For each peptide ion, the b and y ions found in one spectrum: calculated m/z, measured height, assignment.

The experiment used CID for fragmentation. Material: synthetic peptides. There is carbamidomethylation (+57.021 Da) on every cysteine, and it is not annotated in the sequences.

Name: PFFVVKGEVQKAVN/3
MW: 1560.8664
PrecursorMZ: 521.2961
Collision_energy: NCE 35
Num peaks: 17
245.128 10 b2
392.197 3 b3
431.261 1 y4
452.750 2 b8++
486.777 4 y9++
491.265 4 b4
536.311 7 y10++
559.320 2 y5
585.846 9 y11++
590.334 3 b5
630.361 1 b11++
658.388 3 y6
659.380 100 y12++
665.880 3 b12++
715.414 7 b13++
732.914 22 y13++
844.452 4 y8

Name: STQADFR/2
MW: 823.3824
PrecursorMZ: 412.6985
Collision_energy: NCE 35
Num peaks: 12
175.119 7 y1
189.087 30 b2
317.146 7 b3
318.659 100 y5++
322.187 42 y2
369.182 11 y6++
388.183 16 b4
437.214 20 y3
503.210 22 b5
508.251 65 y4
636.310 99 y5
650.278 3 b6

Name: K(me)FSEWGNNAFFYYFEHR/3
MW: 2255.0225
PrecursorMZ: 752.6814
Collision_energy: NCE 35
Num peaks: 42
290.186 3 b2
294.648 11 y4++
312.178 26 y2
346.674 6 b5++
375.184 3 b6++
376.180 15 y5++
377.218 7 b3
432.206 2 b7++
441.220 20 y3
457.711 18 y6++
489.227 23 b8++
506.261 21 b4
524.746 70 b9++
531.246 37 y7++
588.289 62 y4
598.280 15 b10++
604.780 42 y8++
640.298 18 y9++
671.814 28 b11++
692.340 22 b5
697.320 16 y10++
782.852 8 y12++
834.878 10 b13++
863.405 18 b7
875.892 22 y13++
908.412 9 b14++
914.416 98 y6
940.413 11 y14++
972.933 7 b15++
977.448 19 b8
983.929 19 y15++
1041.463 23 b16++
1048.485 55 b9
1057.463 14 y16++
1061.484 100 y7
1195.553 31 b10
1208.552 37 y8
1279.589 3 y9
1342.621 16 b11
1505.685 3 b12
1507.675 2 y11
1668.748 1 b13

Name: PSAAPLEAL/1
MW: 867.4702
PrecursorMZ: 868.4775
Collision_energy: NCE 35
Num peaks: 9
327.166 5 b4
332.182 2 y3
424.219 2 b5
537.303 12 b6
542.318 100 y5
613.356 16 y6
666.346 53 b7
684.393 3 y7
737.383 66 b8

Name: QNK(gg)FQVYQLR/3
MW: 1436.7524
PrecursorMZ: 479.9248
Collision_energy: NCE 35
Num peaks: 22
175.119 3 y1
208.634 1 y3++
243.109 3 b2
288.203 12 y2
290.166 22 y4++
316.661 7 b4++
339.700 11 y5++
380.690 16 b5++
403.730 11 y6++
416.262 44 y3
430.225 23 b6++
485.247 1 b3
511.756 6 b7++
575.786 3 b8++
579.325 100 y4
598.333 6 y8++
632.315 8 b4
655.354 5 y9++
678.393 55 y5
760.374 3 b5
806.452 4 y6
859.442 2 b6

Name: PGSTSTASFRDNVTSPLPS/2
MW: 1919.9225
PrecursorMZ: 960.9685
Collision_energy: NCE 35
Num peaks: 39
316.187 1 y3
343.161 1 b4
413.239 9 y4
500.271 7 y5
531.241 1 b6
554.257 1 b11++
601.319 4 y6
602.278 2 b7
611.278 2 b12++
616.817 1 y11++
660.813 3 b13++
689.310 2 b8
695.852 2 y13++
700.388 3 y7
711.336 6 b14++
746.376 14 y14++
754.852 9 b15++
789.892 5 y15++
803.379 14 b16++
814.430 5 y8
836.378 5 b9
840.415 1 y16++
859.921 100 b17++
908.447 36 b18++
912.442 2 y18++
929.457 7 y9
992.480 4 b10
1085.559 7 y10
1107.506 18 b11
1221.549 6 b12
1232.627 5 y11
1319.659 12 y12
1320.618 32 b13
1390.696 7 y13
1421.666 18 b14
1491.744 12 y14
1508.698 24 b15
1578.776 3 y15
1718.834 14 b17

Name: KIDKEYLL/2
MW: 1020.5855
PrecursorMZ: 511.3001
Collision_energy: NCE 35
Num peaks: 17
242.186 10 b2
245.186 12 y2
333.197 1 y5++
357.213 26 b3
389.211 8 b6++
390.711 1 y6++
408.249 4 y3
445.753 100 b7++
447.253 7 y7++
485.308 17 b4
537.292 3 y4
614.351 15 b5
665.387 12 y5
777.414 22 b6
780.414 54 y6
890.498 25 b7
893.498 69 y7

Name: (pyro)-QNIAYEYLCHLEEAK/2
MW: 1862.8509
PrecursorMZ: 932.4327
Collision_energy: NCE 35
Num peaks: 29
339.166 45 b3
347.193 6 y3
410.203 77 b4
476.235 15 y4
573.267 40 b5
581.782 10 y9++
589.319 20 y5
638.277 2 b10++
646.303 4 y10++
702.309 42 b6
726.378 40 y6
727.835 36 y11++
759.340 1 b12++
763.353 43 y12++
819.895 12 y13++
859.380 1 b14++
865.373 18 b7
886.409 92 y7
978.457 7 b8
999.493 71 y8
1162.556 100 y9
1275.546 16 b10
1291.599 78 y10
1388.630 17 b11
1454.662 29 y11
1517.673 19 b12
1525.699 5 y12
1646.716 22 b13
1717.753 13 b14

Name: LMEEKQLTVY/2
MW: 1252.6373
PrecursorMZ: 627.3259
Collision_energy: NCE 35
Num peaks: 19
182.081 7 y1
245.132 14 b2
281.150 25 y2
374.174 7 b3
382.197 10 y3
487.255 18 b8++
495.281 4 y4
503.217 18 b4
505.264 10 y8++
536.789 100 b9++
570.784 11 y9++
631.312 4 b5
751.435 10 y6
759.371 8 b6
872.455 41 b7
880.477 11 y7
973.502 59 b8
1009.520 41 y8
1072.571 39 b9